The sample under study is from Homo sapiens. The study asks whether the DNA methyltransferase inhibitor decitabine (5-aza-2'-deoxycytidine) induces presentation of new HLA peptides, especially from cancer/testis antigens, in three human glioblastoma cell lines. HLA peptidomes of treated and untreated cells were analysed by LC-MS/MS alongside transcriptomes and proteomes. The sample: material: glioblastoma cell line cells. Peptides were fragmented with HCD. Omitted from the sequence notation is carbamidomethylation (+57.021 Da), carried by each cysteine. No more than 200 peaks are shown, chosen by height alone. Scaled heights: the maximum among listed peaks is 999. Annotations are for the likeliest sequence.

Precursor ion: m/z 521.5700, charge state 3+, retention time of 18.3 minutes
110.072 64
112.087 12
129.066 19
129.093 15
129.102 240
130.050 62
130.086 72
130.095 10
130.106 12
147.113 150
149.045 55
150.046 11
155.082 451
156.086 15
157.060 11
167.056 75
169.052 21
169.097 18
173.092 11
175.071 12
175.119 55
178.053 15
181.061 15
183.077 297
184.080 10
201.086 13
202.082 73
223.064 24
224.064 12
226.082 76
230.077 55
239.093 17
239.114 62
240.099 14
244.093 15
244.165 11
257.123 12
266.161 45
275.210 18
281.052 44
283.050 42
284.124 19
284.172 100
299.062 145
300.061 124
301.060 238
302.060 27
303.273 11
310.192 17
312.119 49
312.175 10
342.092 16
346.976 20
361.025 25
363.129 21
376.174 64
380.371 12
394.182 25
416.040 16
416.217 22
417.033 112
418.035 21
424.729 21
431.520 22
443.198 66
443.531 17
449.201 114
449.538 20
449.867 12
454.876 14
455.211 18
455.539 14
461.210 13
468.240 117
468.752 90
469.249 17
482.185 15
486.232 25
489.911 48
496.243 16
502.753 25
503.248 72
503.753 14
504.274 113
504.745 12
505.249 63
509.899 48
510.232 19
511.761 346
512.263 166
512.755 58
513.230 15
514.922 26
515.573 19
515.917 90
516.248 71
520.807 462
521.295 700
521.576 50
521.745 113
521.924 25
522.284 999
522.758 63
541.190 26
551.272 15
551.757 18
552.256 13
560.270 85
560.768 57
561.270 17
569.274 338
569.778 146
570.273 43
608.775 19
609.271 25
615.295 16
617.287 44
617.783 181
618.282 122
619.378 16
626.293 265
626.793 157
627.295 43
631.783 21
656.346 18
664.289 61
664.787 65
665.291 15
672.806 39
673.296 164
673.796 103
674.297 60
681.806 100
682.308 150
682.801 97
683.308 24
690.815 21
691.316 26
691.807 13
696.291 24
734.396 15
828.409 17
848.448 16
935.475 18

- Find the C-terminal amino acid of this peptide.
  It is lysine (K).

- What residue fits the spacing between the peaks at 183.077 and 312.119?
  The separation is 129.042, consistent with glutamate (E) at residue mass 129.043.

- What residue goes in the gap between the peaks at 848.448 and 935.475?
  Measured gap 87.027 versus residue mass 87.032: a match to serine (S).

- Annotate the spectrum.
  129.102 (y1-H2O+), 130.086 (y1-NH3+), 147.113 (y1+), 155.082 (a2+), 156.086 (a2+ M+1), 157.060 (SS-H2O internal), 173.092 (AE-CO internal), 175.071 (SS internal), 183.077 (b2+), 184.080 (b2+ M+1), 201.086 (AE internal), 202.082 (SN internal), 226.082 (EN-H2O internal), 230.077 (ND internal), 244.093 (EN internal), 244.165 (y4-NH3++), 275.210 (y2+), 284.124 (a3+), 310.192 (y5++), 312.119 (b3+), 416.217 (y7-NH3++), 424.729 (y7++), 468.240 (y8++), 502.753 (y9-H2O++), 503.248 (y9-NH3++), 503.753 (y9-NH3++ M+1), 511.761 (y9++), 512.263 (y9++ M+1), 541.190 (b5+), 560.270 (y10-H2O++), 560.768 (y10-H2O++ M+1), 561.270 (y10-H2O++ M+2), 569.274 (y10++), 569.778 (y10++ M+1), 617.287 (y11-H2O++), 617.783 (y11-NH3++), 618.282 (y11-NH3++ M+1), 619.378 (y5+), 626.293 (y11++), 626.793 (y11++ M+1), 627.295 (y11++ M+2), 681.806 (y12-H2O++), 682.308 (y12-NH3++), 690.815 (y12++), 691.316 (y12++ M+1), 848.448 (y7+), 935.475 (y8+)

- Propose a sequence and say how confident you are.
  {"[Gln->pyro-Glu]-QAENDSSNDDKTKK": "very high, 99%"}